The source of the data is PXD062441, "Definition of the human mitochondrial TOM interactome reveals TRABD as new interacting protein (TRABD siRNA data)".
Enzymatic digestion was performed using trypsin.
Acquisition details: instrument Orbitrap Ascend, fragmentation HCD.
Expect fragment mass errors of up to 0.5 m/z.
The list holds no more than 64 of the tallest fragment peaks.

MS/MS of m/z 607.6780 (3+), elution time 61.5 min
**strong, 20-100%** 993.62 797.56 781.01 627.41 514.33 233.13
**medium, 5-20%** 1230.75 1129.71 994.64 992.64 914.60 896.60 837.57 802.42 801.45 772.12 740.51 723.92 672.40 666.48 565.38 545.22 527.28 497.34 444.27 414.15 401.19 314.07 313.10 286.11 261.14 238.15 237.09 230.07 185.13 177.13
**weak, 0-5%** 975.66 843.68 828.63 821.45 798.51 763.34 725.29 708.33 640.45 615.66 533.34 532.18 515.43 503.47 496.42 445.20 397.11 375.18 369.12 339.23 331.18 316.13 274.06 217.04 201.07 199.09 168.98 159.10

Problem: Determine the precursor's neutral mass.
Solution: 1820.012 Da, found by subtracting 1.00728 from the m/z and multiplying the difference by 3.

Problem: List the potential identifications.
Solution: FLNDTTK[+8.0142]PVGLLLSER[+10.0083], probability 0.99

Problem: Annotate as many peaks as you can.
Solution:
185.13 y1
233.13 a2
261.14 b2
375.18 b3
401.19 y3
497.34 y9++
514.33 y4
515.43 y4 13C
565.38 y10++
627.41 y5
666.48 y12++
723.92 y13++
740.51 y6
772.12 y14-H2O++
781.01 y14++
797.56 y7
798.51 y7 13C
837.57 y15++
896.60 y8
993.62 y9
994.64 y9 13C
1129.71 y10
1230.75 y11